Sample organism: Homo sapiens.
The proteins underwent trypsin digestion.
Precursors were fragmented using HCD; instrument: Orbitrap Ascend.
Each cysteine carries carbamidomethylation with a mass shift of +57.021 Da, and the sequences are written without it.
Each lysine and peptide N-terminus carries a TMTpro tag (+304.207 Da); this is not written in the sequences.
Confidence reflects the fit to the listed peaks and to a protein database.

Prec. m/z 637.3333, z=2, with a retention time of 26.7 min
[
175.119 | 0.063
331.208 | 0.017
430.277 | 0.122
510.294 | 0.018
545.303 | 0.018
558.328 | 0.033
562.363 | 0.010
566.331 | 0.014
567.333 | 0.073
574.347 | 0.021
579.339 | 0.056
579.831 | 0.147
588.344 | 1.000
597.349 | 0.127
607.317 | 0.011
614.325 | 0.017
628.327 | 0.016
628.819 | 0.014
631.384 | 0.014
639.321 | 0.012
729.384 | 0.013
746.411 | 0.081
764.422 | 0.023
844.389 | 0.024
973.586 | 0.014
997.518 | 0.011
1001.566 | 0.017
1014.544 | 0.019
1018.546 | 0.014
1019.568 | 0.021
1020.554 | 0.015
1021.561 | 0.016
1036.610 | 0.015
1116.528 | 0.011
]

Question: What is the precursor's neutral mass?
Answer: Mass (neutral) 1272.652 Da, computed as (m/z − 1.00728) × 2.

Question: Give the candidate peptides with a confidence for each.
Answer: TRS(ph)DVGVR [secure, 98%]

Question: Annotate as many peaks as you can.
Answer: 175.119 (y1+); 331.208 (y3+); 430.277 (y4+); 545.303 (y5+); 562.363 (b2+); 588.344 (p-H3PO4++); 614.325 (y6-H3PO4+); 628.327 (p-H2O++); 628.819 (p-NH3++); 631.384 (b3-H3PO4+); 746.411 (b4-H3PO4+); 844.389 (b4+); 1001.566 (b7-H3PO4+)

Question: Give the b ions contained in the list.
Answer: b2 and b4.

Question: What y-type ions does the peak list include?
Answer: y1, y3, y4 and y5.